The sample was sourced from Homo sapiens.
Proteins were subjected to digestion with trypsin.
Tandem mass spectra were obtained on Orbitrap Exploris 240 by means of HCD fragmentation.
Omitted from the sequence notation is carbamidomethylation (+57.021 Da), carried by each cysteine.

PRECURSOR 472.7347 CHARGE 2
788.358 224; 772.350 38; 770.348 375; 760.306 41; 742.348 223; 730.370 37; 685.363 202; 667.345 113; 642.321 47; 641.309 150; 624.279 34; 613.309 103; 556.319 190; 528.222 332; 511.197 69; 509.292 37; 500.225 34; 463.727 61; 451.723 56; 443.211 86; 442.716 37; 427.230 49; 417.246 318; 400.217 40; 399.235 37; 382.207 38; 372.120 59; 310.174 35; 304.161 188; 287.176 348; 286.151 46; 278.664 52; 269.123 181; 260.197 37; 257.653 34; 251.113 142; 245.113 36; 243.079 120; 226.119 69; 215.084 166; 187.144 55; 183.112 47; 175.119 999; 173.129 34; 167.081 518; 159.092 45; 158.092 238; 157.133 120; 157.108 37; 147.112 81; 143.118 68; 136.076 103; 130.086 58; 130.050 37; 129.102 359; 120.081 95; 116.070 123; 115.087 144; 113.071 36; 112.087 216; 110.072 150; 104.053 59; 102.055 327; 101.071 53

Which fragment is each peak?
mz,ion
175.119,y1
304.161,y2
417.246,y3
287.176,y4++
243.079,b2
372.120,b3
528.222,b4
641.309,b5
770.348,b6
157.108,y1-H2O
158.092,y1-NH3
286.151,y2-H2O
399.235,y3-H2O
400.217,y3-NH3
556.319,y4-NH3
278.664,y4-NH3++
685.363,y5-NH3
511.197,b4-NH3
624.279,b5-NH3
215.084,a2
500.225,a4
613.309,a5
463.727,precursor-H2O++
101.071,immonium Q
102.055,immonium E
104.053,immonium M
112.087,immonium R-NH3

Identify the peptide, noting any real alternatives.
[Gln->pyro-Glu]-QMERLER
Confidence in the match: 0.98

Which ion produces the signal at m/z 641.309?
m/z 641.309 is due to b5, that is, the first 5 residues (QMERL), charge 1+.

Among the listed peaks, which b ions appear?
b2, b3, b4, b5 and b6.